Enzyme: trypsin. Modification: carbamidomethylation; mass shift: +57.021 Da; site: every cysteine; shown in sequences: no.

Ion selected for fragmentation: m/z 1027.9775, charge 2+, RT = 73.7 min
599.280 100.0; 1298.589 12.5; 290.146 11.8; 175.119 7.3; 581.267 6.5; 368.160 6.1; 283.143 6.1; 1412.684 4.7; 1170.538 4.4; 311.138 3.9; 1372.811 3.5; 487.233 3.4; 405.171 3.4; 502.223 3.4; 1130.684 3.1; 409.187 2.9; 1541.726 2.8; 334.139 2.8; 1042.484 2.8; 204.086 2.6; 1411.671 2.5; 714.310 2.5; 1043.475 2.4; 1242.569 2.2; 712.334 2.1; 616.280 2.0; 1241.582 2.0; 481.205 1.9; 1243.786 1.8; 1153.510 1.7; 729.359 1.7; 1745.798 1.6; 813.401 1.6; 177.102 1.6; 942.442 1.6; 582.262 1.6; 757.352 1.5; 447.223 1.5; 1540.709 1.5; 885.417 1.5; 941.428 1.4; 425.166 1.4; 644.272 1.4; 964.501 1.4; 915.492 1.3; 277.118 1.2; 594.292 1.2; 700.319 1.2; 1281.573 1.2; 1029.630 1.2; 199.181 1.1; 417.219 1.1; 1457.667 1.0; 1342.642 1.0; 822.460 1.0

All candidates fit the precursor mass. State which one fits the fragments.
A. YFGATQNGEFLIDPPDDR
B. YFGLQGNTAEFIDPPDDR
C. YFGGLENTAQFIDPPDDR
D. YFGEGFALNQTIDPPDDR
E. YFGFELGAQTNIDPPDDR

The peptide is YFGFELGAQTNIDPPDDR (E). How many b and y ions does each candidate match? 8 for A, 8 for B, 8 for C, 10 for D and 18 for E.

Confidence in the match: 0.99
Assignments:
y(1)	175.119
internal FE	277.118
a(2)	283.143
y(2)	290.146
b(2)	311.138
internal GFE	334.139
b(3)	368.160
y(3)	405.171
internal DPPD	425.166
internal GFEL	447.223
internal FGFE	481.205
y(4)	502.223
y(5)-18	581.267
y(5)-17	582.262
y(5)	599.280
b(5)	644.272
y(6)	714.310
a(6)	729.359
b(6)	757.352
b(8)	885.417
y(8)	941.428
y(9)	1042.484
y(10)-17	1153.510
y(10)	1170.538
y(11)	1241.582
y(12)-17	1281.573
y(12)	1298.589
y(13)	1411.671
y(14)	1540.709